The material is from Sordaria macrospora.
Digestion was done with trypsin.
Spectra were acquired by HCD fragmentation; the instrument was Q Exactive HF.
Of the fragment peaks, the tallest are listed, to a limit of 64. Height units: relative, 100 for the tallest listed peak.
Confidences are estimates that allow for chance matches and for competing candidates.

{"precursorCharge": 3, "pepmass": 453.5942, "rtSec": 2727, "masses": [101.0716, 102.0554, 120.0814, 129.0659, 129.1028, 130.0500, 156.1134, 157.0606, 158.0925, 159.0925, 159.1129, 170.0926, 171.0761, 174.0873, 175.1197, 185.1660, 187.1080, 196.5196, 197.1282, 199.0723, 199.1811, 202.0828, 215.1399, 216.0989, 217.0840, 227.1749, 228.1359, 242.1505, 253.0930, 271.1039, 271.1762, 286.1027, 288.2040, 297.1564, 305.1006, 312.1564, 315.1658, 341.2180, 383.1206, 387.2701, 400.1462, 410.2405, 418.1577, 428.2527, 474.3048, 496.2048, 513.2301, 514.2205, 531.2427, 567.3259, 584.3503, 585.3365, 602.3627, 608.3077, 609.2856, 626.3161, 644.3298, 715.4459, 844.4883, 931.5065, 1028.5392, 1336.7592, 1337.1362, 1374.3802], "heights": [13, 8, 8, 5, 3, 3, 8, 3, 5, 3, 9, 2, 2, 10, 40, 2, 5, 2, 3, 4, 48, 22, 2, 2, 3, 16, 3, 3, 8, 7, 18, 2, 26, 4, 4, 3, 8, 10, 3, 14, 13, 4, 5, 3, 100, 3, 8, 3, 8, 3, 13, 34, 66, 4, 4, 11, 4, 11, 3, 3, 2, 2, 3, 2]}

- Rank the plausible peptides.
  LINSSEIQSVLR
Assignment confidence: 99%
Close rivals: none

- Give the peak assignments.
  474.3048: y4 | 602.3627: y5 | 199.1811: a2 | 175.1197: y1 | 585.3365: y5-NH3 | 288.2040: y2 | 202.0828: internal-NS | 271.1762: y2-NH3 | 227.1749: b2 | 387.2701: y3 | 584.3503: y5-H2O | 101.0716: imm(Q) | 626.3161: b6-H2O | 715.4459: y6 | 174.0873: internal-NS-CO | 341.2180: b3 | 159.1129: internal-SV-CO | 315.1658: internal-INS | 102.0554: imm(E) | 418.1577: internal-NSSE | 158.0925: y1-NH3 | 187.1080: internal-SV | 644.3298: b6 | 199.0723: internal-SE-H2O | 297.1564: internal-INS-H2O | 410.2405: b4-H2O | 228.1359: internal-IN | 931.5065: y8 | 428.2527: b4 | 217.0840: internal-SE | 242.1505: internal-IQ | 844.4883: y7 | 216.0989: internal-QS

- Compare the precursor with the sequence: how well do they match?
  theoretical_mz=453.5928; error=+3.1 ppm.

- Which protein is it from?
  Large ribosomal subunit protein uL4 C-terminal domain-containing protein (SMACR_02606, A0A8S9A057), residues 288 to 299.

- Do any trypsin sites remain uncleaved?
  None present.

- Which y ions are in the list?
  y1, y2, y3, y4, y5, y6, y7 and y8.